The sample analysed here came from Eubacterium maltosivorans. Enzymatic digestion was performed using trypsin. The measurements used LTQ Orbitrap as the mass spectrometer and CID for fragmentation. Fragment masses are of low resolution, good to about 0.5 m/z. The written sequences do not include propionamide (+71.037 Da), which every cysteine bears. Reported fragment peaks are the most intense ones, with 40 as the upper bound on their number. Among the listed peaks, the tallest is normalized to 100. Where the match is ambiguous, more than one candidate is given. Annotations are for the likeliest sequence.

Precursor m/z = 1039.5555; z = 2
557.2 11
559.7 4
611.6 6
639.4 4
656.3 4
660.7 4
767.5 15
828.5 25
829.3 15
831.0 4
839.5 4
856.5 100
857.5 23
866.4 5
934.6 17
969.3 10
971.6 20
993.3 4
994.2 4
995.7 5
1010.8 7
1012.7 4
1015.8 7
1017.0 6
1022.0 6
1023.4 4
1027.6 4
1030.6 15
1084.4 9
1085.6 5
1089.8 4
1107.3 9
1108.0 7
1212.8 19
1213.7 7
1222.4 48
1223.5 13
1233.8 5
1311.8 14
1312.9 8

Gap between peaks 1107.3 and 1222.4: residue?
The step is 115.1; aspartate (D) has residue mass 115.0 and matches it.

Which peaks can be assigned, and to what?
y8 = 856.5, y9 = 971.6, y10 = 1084.4, y11 = 1212.8, y12 = 1311.8, y15^2 = 828.5, y17^2 = 934.6, b7 = 767.5, b8 = 866.4, b10 = 1107.3, b11 = 1222.4, p-H2O^2 = 1030.6, y8 M+1 = 857.5, y10 M+1 = 1085.6, y11 M+1 = 1213.7, b11 M+1 = 1223.5, y12 M+1 = 1312.9

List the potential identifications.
{"(pyro)-QVPDTNEVKLDPVTGTLIR": 0.99}

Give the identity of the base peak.
Identity of m/z 856.5: y8 - the last 8 residues (PVTGTLIR), charge 1+.

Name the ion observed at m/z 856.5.
m/z 856.5 is identified as y8, representing the last 8 residues (PVTGTLIR), charge 1+.